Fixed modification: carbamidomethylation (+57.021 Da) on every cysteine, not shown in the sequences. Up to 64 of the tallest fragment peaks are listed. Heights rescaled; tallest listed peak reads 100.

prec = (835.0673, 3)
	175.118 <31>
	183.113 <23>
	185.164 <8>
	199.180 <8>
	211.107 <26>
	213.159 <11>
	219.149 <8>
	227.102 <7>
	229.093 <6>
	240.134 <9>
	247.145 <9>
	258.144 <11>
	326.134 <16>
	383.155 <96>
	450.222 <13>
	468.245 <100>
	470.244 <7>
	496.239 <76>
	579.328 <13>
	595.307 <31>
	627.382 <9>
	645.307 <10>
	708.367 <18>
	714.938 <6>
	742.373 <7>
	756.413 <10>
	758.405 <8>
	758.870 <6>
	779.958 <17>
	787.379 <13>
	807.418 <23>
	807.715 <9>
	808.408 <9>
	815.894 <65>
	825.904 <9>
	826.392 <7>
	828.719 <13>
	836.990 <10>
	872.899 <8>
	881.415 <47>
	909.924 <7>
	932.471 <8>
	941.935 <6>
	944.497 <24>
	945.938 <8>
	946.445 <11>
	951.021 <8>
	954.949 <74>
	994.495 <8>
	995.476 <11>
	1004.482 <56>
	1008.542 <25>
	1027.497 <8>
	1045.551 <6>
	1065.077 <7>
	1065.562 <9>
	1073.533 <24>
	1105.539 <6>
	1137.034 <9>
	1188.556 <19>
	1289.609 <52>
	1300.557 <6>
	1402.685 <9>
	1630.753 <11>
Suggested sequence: [-17.0265]-QVDGIVFMGGNITDEHVEEFKR, probability 99%
Calculated monoisotopic mass: 2502.1849 Da; Mass error: -1.9 ppm; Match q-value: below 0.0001; Stretches of unproven order: Q1-V2, H16-V17, E19-K21
Ions assigned: 468.245 (a5); 383.155 (b4); 496.239 (b5); 954.949 (y16^2); 815.894 (y14^2); 1004.482 (y17^2); 1289.609 (y10); 881.415 (y15^2); 175.118 (y1); 595.307 (b6); 211.107 (b2); 1073.533 (y8); 944.497 (y7); 183.113 (a2); 1188.556 (y9); 708.367 (y5); 326.134 (b3); 787.379 (y13^2); 579.328 (y4); 213.159 (internal-IV); 946.445 (y16-18^2 M+1); 995.476 (y17-18^2); 645.307 (y10^2); 247.145 (internal-VF); 1402.685 (y11); 872.899 (y15-17^2); 185.164 (internal-IV-28); 219.149 (internal-VF-28); 945.938 (y16-18^2); 742.373 (b7); 758.870 (y12^2); 229.093 (internal-GGN)

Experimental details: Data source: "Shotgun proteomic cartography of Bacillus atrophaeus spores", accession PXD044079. The sample derives from Bacillus atrophaeus ATCC 9372. Sample conditions: strain: ATCC 9372; material: spores; extract: SDS-PAGE single band, trypsin digest. The protease used was trypsin. Data acquired on Q Exactive HF.